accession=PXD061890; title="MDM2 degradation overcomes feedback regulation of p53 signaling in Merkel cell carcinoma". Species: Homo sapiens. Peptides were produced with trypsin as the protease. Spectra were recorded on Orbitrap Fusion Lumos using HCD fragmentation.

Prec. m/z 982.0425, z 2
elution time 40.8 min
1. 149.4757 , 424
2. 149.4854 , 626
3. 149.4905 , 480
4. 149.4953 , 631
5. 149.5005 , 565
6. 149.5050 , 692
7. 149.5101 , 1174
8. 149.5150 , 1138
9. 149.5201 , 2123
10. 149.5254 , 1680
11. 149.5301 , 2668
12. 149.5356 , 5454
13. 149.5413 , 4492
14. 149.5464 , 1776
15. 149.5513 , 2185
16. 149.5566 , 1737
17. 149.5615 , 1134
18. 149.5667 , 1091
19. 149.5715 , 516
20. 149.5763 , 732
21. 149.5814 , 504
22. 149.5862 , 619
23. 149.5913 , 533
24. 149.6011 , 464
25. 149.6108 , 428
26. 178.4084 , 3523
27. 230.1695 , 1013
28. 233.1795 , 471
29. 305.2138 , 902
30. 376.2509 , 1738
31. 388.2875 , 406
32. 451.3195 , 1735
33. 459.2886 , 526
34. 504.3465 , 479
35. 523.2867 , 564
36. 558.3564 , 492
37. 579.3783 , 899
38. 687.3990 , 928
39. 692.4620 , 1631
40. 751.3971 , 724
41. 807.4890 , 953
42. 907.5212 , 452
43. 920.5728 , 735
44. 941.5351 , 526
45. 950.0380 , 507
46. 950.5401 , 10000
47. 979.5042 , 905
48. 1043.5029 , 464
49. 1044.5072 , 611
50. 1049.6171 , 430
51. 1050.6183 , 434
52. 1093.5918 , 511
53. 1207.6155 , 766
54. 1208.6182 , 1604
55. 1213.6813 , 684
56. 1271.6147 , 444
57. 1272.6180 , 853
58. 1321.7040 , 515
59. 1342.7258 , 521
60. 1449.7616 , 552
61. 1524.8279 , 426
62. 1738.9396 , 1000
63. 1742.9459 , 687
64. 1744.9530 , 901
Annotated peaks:
mz,ion
451.3195,y1 +K(+304.21)
579.3783,y2 +Q
692.4620,y3 +L
807.4890,y4 +D
920.5728,y5 +I
1049.6171,y6 +E
376.2509,b1 +(+304.21)-A
523.2867,b2 +M(+15.99)
751.3971,b4 +VE
1043.5029,b6 +YE
1271.6147,b8 +ID
459.2886,b2-CH4SO
558.3564,b3-CH4SO
687.3990,b4-CH4SO
979.5042,b6-CH4SO
1207.6155,b8-CH4SO
950.0380,prec-CH4SO(2+)
305.2138,tag ion
1050.6183,y6 iso1
Best match: (+304.21)-AM(+15.99)VEYEIDLQK(+304.21) - 90%
Modifications: a TMTpro tag on the N-terminus, oxidation on M2 and a TMTpro tag on K11 | Monoisotopic mass: 1962.0629 Da | Error: +3.8 ppm | Share of listed intensity explained: 21% | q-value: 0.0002 | Neutral mass: 1962.070 Da